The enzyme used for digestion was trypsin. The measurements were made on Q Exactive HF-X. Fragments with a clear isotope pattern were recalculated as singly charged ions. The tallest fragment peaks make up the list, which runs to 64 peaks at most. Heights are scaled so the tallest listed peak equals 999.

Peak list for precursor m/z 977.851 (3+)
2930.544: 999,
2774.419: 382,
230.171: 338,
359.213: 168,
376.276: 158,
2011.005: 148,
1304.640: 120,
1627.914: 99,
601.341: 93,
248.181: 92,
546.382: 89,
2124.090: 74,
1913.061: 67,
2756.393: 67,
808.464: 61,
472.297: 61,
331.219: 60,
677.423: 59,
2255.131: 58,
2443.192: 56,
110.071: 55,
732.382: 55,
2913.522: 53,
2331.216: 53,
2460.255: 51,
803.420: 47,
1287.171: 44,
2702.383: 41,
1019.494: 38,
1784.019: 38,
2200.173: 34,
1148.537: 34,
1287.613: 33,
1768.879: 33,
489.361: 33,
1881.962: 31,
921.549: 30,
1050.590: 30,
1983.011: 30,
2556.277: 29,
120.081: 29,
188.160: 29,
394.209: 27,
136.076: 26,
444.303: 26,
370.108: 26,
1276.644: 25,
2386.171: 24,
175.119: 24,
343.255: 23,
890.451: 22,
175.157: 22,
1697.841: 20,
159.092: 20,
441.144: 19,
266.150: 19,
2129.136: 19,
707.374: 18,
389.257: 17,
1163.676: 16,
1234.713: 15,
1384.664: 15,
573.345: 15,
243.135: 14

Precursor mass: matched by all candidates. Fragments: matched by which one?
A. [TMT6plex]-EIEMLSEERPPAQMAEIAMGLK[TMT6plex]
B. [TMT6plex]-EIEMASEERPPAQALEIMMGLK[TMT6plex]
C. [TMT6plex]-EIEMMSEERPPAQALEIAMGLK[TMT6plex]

B

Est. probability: 0.99
Ion assignments: 230.17 -> whole tag, 359.21 -> b1, 376.28 -> y1, 2011.01 -> b16, 1304.64 -> b9, 1627.91 -> y13, 601.34 -> b3, 546.38 -> y3, 2124.09 -> b17, 1913.06 -> y15, 808.46 -> y5, 472.30 -> b2, 331.22 -> a1, 677.42 -> y4, 2255.13 -> b18, 2443.19 -> b20, 732.38 -> b4, 2331.22 -> y19, 2460.26 -> y20, 803.42 -> b5, 1287.17 -> y21++, 1019.49 -> b7, 1784.02 -> y14, 2200.17 -> y18, 1148.54 -> b8, 1287.61 -> b9-NH3, 1768.88 -> b14, 489.36 -> y2, 1881.96 -> b15, 921.55 -> y6, 1050.59 -> y7, 1983.01 -> a16, 2556.28 -> b21, 394.21 -> internal PPAQ, 444.30 -> a2, 1276.64 -> a9, 2386.17 -> b19, 890.45 -> b6, 1697.84 -> b13, 266.15 -> internal PPA, 2129.14 -> y17, 1163.68 -> y8, 1234.71 -> y9, 1384.66 -> b10-NH3, 573.35 -> a3, 243.14 -> internal IE